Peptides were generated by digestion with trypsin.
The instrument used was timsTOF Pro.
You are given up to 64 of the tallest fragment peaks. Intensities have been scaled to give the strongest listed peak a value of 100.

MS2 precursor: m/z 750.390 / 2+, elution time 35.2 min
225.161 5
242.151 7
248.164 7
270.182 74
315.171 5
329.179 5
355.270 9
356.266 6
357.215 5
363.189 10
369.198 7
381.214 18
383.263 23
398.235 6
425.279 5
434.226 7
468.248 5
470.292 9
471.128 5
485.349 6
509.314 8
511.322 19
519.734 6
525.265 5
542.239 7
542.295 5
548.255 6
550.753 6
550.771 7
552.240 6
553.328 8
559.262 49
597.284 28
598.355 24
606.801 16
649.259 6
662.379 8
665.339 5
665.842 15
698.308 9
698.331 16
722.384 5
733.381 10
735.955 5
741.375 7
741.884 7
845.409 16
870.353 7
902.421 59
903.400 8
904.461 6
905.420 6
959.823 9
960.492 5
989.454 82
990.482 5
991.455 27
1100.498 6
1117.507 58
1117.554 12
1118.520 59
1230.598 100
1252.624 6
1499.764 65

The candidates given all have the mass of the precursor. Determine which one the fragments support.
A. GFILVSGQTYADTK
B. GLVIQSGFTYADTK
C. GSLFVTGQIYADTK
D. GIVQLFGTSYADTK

Pick B, GLVIQSGFTYADTK. Matching b and y ions: 6 for A, 17 for B, 5 for C and 11 for D.

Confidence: secure, 99%
Peak labels:
248.164 y2 +TK
363.189 y3 +D
434.226 y4 +A
597.284 y5 +Y
698.331 y6 +T
845.409 y7 +F
902.421 y8 +G
989.454 y9 +S
1117.507 y10 +Q
559.262 y10++
1230.598 y11 +I
665.339 y12++ +V
270.182 b3 +GLV
383.263 b4 +I
511.322 b5 +Q
598.355 b6 +S
1252.624 b12
1100.498 y10-NH3
550.753 y10-NH3++
606.801 y11-H2O++
355.270 a4
741.375 precursor-H2O++
741.884 precursor-NH3++
1499.764 precursor
242.151 IQ internal
329.179 IQS internal
1118.520 y10 isotope